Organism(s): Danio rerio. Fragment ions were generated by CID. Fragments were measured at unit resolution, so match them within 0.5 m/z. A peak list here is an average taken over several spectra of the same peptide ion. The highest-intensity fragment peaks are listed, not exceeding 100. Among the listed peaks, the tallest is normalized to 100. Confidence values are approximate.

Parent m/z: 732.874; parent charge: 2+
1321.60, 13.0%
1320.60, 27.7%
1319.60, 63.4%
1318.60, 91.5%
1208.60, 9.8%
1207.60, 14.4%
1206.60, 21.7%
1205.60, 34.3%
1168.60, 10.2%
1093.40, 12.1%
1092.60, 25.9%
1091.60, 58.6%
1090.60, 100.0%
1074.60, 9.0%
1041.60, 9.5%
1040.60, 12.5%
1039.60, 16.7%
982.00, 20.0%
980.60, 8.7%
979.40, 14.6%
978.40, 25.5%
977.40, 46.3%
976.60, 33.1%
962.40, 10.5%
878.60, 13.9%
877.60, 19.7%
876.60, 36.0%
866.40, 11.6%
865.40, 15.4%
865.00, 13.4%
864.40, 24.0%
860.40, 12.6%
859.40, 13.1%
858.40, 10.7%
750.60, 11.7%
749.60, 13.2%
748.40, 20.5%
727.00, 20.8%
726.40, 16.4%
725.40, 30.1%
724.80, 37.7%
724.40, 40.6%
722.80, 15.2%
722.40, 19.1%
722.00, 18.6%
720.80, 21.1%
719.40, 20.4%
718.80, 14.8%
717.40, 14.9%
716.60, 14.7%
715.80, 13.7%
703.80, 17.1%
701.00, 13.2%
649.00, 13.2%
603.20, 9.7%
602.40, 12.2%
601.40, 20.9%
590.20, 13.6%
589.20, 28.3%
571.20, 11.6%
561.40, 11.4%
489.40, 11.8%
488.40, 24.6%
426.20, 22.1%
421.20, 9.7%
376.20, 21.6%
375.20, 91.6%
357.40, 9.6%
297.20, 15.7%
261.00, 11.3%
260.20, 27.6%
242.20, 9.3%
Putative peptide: Q(pyro)GQEYKM(ox)LLDIK, near certain, 99%
Mods: cyclisation to pyroglutamate on Q1 and oxidation on M7 | Formula: C65H105N15O21S | Monoisotopic mass: 1463.7330 Da | Matched intensity: 58% | Order not fixed by the main ion series: Q1-G2
Peaks accounted for: 242.20 y2-H2O | 260.20 y2 | 297.20 b3 | 375.20 y3 | 376.20 y3 M+1 | 426.20 b4 | 488.40 y4 | 571.20 b5-H2O | 589.20 b5 | 590.20 b5 M+1 | 601.40 y5 | 649.00 y10 2+ | 717.40 b6 | 724.80 parent-NH3 2+ | 748.40 y6 | 864.40 b7 | 876.60 y7 | 877.60 y7 M+1 | 977.40 b8 | 978.40 b8 M+1 | 1039.60 y8 | 1040.60 y8 M+1 | 1090.60 b9 | 1091.60 b9 M+1 | 1168.60 y9 | 1205.60 b10 | 1206.60 b10 M+1 | 1318.60 b11 | 1319.60 b11 M+1